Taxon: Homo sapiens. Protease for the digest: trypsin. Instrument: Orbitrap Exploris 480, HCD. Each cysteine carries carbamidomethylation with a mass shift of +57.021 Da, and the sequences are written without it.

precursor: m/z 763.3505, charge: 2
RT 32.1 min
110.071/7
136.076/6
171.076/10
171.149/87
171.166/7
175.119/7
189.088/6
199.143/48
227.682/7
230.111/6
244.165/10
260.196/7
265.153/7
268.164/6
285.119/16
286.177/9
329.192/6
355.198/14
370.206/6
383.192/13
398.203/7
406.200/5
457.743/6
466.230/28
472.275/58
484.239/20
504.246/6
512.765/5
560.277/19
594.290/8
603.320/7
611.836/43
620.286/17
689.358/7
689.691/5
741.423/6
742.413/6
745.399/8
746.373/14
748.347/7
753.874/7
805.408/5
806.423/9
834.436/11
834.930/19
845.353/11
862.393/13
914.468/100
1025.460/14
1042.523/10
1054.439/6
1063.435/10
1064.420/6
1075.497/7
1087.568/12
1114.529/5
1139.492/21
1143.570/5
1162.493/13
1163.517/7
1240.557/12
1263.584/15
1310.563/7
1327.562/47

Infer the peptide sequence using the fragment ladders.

Precursor m/z = 763.3505, charge = 2+, neutral mass = 1524.686 Da.

y series | from C-terminus | start H2O + H+ (19.018):
y2 265.153: +246.135 = a gap (could be F + V, in either order)
y ion 620.286: +355.133 = a gap, not read here
y ion 748.347: +128.061 = Q
y ion 862.393: +114.046 = N
y ion 1025.460: +163.067 = Y
y ion 1139.492: +114.032 = N
y ion 1240.557: +101.065 = T
What is left from the last y ion to MH+: 285.14 = a gap (could be E + R, or V + W, in either order)

The b series goes from the N-terminus, and its starting value is a proton (1.007):
b2 199.143: +198.136 = maybe V + V
b3 286.177: +87.034 = S
b ion 1114.529: +828.352 = a gap, not read here
The gap from the last b ion to the whole peptide (MH+, less water) is 393.15, which corresponds to a gap, not read here

Between the cleavages of b 1114.529 and y 620.286, by the precursor mass: 208.11 = a gap (could be A + H, in either order)
Between the cleavages of b 1114.529 and y 265.153, by the precursor mass: 147.02 = M(+15.99)

So far the sequence reads [198.136]STNYNQ[208.11]M[Oxidation][246.135], with masses in place of the unread parts.

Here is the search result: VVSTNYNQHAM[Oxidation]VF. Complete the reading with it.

Gap 198.136 -> VV (198.137)
Gap 208.11 -> HA (208.096)
Gap 246.135 -> VF (246.137)
Peptide mass: 1524.703 Da (calculated).

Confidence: 90%
Peak identities:
m/z 110.071: Imm-H
m/z 136.076: Imm-Y
m/z 171.149: a2
m/z 199.143: b2
m/z 265.153: y2
m/z 268.164: b3-H2O
m/z 286.177: b3
m/z 484.239: b5-NH3
m/z 620.286: y5
m/z 748.347: y6
m/z 845.353: y7-NH3
m/z 862.393: y7
m/z 1025.460: y8
m/z 1075.497: y9-CH4SO
m/z 1114.529: b10
m/z 1139.492: y9
m/z 1240.557: y10
m/z 1263.584: y11-CH4SO
m/z 1310.563: y11-NH3
m/z 1327.562: y11